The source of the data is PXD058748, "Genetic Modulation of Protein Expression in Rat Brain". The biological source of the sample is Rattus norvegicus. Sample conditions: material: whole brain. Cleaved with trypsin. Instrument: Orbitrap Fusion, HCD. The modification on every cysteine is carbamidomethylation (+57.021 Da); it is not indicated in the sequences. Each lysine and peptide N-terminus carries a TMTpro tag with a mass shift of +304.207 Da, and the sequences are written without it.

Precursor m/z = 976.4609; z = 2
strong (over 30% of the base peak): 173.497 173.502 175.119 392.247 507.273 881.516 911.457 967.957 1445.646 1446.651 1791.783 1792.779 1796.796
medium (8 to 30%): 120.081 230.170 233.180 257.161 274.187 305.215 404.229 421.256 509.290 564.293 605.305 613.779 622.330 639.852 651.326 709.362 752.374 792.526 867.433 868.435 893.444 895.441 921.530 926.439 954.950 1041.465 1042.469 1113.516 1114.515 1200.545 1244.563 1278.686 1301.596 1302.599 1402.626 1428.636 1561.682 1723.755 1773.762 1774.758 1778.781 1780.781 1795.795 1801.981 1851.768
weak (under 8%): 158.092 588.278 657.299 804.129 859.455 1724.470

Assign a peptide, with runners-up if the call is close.
#1 SDGSTSSDTTSNSFVR [high]

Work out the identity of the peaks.
| m/z | ion |
|---|---|
| 120.08 | immonium F |
| 158.09 | y1-NH3 |
| 175.12 | y1 |
| 257.16 | y2-NH3 |
| 274.19 | y2 |
| 305.22 | tag ion |
| 392.25 | b1 |
| 404.23 | y3-NH3 |
| 421.26 | y3 |
| 507.27 | b2 |
| 564.29 | b3 |
| 605.31 | y5-NH3 |
| 622.33 | y5 |
| 651.33 | b4 |
| 709.36 | y6 |
| 752.37 | b5 |
| 893.44 | y8-H2O |
| 911.46 | y8 |
| 926.44 | b7 |
| 967.96 | p-NH3++ |
| 1041.47 | b8 |
| 1042.47 | b8 13C |
| 1113.52 | y10 |
| 1114.52 | y10 13C |
| 1200.55 | y11 |
| 1301.60 | y12 |
| 1302.60 | y12 13C |
| 1445.65 | y14 |